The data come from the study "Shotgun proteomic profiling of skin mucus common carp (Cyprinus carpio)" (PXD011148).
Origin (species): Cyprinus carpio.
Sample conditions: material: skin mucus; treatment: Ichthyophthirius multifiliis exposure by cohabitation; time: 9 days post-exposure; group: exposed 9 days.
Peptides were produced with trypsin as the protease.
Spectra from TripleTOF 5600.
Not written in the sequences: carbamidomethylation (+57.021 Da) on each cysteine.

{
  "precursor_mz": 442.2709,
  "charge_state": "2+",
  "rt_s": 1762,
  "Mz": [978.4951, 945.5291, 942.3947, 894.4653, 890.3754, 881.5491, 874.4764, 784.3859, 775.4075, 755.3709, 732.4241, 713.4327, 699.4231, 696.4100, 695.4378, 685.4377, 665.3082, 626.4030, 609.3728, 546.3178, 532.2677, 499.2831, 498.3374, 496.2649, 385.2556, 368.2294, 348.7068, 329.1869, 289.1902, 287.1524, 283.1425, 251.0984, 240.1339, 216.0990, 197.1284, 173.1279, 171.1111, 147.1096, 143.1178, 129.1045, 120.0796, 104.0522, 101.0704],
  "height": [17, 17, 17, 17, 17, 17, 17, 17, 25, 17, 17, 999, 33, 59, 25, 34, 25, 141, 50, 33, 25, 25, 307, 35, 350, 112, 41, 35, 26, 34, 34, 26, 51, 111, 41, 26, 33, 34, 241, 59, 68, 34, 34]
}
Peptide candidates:
1. GISQLPLR (confidence 99%)
PTMs: none | Explained intensity: 76% | Backbone bonds with an ion: 4 of 7 | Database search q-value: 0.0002 | Residues whose order the peaks leave open: G1-I2, P6-R8
Assigned peaks:
101.0704  imm(Q)
143.1178  a2
171.1111  b2
216.0990  int. SQ
240.1339  b3-H2O
348.7068  y6-NH3^2+
368.2294  y3-NH3
385.2556  y3
498.3374  y4
499.2831  b5
609.3728  y5-NH3
626.4030  y5
696.4100  y6-NH3
713.4327  y6